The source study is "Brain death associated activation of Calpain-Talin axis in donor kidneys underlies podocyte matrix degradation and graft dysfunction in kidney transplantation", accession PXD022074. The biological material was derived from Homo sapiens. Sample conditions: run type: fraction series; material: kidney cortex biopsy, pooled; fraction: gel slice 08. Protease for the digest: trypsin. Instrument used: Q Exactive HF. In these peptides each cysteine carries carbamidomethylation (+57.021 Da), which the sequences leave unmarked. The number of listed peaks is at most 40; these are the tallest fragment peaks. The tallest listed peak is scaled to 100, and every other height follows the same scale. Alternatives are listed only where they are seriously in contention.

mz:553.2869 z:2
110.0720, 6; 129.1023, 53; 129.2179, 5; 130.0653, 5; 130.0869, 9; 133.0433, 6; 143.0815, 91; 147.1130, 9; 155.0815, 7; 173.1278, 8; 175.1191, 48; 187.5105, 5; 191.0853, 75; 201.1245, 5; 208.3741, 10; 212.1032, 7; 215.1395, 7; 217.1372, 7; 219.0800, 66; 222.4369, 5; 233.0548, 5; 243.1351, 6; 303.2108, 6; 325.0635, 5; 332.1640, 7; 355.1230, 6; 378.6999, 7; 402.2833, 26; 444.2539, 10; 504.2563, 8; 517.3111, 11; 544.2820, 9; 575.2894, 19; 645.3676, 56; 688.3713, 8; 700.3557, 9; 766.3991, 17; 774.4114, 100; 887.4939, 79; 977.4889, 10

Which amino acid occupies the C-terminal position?
R (arginine).

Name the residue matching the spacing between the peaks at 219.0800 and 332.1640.
A residue mass of 113.0841, that of leucine or isoleucine (L/I), matches the observed gap of 113.0840.

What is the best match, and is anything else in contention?
#1 SMIEQDVKR	secure, 99%

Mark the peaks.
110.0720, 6 n/a; 129.1023, 53 n/a; 129.2179, 5 n/a; 130.0653, 5 n/a; 130.0869, 9 n/a; 133.0433, 6 n/a; 143.0815, 91 n/a; 147.1130, 9 n/a; 155.0815, 7 n/a; 173.1278, 8 n/a; 175.1191, 48 y1; 187.5105, 5 n/a; 191.0853, 75 a2; 201.1245, 5 n/a; 208.3741, 10 n/a; 212.1032, 7 n/a; 215.1395, 7 internal-IE-CO; 217.1372, 7 n/a; 219.0800, 66 b2; 222.4369, 5 n/a; 233.0548, 5 n/a; 243.1351, 6 internal-IE; 303.2108, 6 y2; 325.0635, 5 n/a; 332.1640, 7 b3; 355.1230, 6 n/a; 378.6999, 7 y6-H2O 2+; 402.2833, 26 y3; 444.2539, 10 y7 2+; 504.2563, 8 n/a; 517.3111, 11 y4; 544.2820, 9 precursor-H2O 2+; 575.2894, 19 n/a; 645.3676, 56 y5; 688.3713, 8 n/a; 700.3557, 9 n/a; 766.3991, 17 n/a; 774.4114, 100 y6; 887.4939, 79 y7; 977.4889, 10 n/a

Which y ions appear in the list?
y1, y2, y3, y4, y5, y6 and y7.

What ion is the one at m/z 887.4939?
m/z 887.4939 is identified as y7, representing the last 7 residues (IEQDVKR), charge 1+.